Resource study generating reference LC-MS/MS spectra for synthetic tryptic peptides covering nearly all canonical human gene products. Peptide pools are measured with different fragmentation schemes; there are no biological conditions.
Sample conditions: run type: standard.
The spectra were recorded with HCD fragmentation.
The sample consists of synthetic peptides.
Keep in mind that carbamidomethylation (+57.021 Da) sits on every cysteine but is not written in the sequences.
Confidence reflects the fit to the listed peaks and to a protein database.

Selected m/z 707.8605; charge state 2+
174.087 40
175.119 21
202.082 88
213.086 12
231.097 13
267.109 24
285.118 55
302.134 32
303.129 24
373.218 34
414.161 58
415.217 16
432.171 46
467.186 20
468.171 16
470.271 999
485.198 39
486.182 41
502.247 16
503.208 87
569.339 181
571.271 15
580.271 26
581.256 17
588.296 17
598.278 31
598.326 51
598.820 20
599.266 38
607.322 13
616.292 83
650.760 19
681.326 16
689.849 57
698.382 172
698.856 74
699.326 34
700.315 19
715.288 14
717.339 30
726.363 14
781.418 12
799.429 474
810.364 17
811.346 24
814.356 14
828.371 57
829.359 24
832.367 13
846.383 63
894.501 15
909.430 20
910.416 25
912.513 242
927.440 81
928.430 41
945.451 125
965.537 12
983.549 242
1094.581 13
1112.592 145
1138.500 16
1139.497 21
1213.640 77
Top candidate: NSTEALTEVPPTR (confident, 99%)
Molecular formula: C59H99N17O23
Calculated monoisotopic mass: 1413.7100 Da
Error: -2.5 ppm
Explained intensity: 89%
Backbone bonds with an ion: 10 of 12
Explained peaks:
174.087 40 a2
175.119 21 y1
202.082 88 b2
213.086 12 TE-H2O internal
231.097 13 TE internal
267.109 24 unknown
285.118 55 b3-H2O
302.134 32 TEA internal
303.129 24 b3
373.218 34 y3
414.161 58 b4-H2O
415.217 16 TEAL internal
432.171 46 b4
467.186 20 unknown
468.171 16 unknown
470.271 999 y4
485.198 39 b5-H2O
486.182 41 b5-NH3
502.247 16 unknown
503.208 87 b5
569.339 181 y5
571.271 15 unknown
580.271 26 unknown
581.256 17 unknown
588.296 17 a6
598.278 31 b6-H2O
598.326 51 unknown
598.820 20 unknown
599.266 38 b6-NH3
607.322 13 y11++
616.292 83 b6
650.760 19 unknown
681.326 16 unknown
689.849 57 unknown
698.382 172 y6
698.856 74 p-H2O++
699.326 34 b7-H2O
700.315 19 b7-NH3
715.288 14 unknown
717.339 30 b7
726.363 14 unknown
781.418 12 y7-H2O
799.429 474 y7
810.364 17 unknown
811.346 24 unknown
814.356 14 unknown
828.371 57 b8-H2O
829.359 24 b8-NH3
832.367 13 unknown
846.383 63 b8
894.501 15 y8-H2O
909.430 20 unknown
910.416 25 unknown
912.513 242 y8
927.440 81 b9-H2O
928.430 41 b9-NH3
945.451 125 b9
965.537 12 y9-H2O
983.549 242 y9
1094.581 13 y10-H2O
1112.592 145 y10
1138.500 16 unknown
1139.497 21 unknown
1213.640 77 y11